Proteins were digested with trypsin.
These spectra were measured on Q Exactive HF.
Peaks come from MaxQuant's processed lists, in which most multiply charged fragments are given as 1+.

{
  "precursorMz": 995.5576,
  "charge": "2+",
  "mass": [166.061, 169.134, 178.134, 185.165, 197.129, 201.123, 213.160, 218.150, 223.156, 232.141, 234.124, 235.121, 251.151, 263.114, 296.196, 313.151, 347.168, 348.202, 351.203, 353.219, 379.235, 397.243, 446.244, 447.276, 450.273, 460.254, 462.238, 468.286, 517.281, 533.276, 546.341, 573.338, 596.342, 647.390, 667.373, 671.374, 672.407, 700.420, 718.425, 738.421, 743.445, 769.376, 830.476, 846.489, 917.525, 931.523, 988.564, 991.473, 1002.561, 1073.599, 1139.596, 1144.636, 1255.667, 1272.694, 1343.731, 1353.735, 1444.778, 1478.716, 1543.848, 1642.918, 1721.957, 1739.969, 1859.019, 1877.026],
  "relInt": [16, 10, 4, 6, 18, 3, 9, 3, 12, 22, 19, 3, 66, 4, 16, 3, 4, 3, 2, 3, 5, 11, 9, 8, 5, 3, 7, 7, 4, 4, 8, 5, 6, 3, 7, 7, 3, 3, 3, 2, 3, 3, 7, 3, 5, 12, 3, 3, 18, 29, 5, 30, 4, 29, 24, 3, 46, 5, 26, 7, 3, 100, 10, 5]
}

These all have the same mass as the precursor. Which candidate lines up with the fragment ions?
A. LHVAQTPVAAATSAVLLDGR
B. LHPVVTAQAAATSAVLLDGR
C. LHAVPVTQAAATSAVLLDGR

B, i.e. LHPVVTAQAAATSAVLLDGR.

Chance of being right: 0.99
Ions assigned: 169.13 (int(PV-CO)); 185.17 (int(VL-CO)); 197.13 (int(PV)); 201.12 (int(VT)); 213.16 (int(VL)); 223.16 (a2+); 232.14 (y2+); 235.12 (int(HP)); 251.15 (b2+); 296.20 (int(PVV)); 347.17 (y3+); 348.20 (b3+); 397.24 (int(PVVT)); 447.28 (b4+); 460.25 (y4+); 468.29 (int(PVVTA)); 546.34 (b5+); 573.34 (y5+); 596.34 (int(PVVTAQ)); 647.39 (b6+); 672.41 (y6+); 700.42 (b7-H2O+); 718.43 (b7+); 743.45 (y7+); 830.48 (y8+); 846.49 (b8+); 917.53 (b9+); 931.52 (y9+); 988.56 (b10+); 1002.56 (y10+); 1073.60 (y11+); 1144.64 (y12+); 1255.67 (y13-NH3+); 1272.69 (y13+); 1343.73 (y14+); 1444.78 (y15+); 1543.85 (y16+); 1642.92 (y17+); 1721.96 (y18-H2O+); 1739.97 (y18+); 1859.02 (y19-H2O+); 1877.03 (y19+)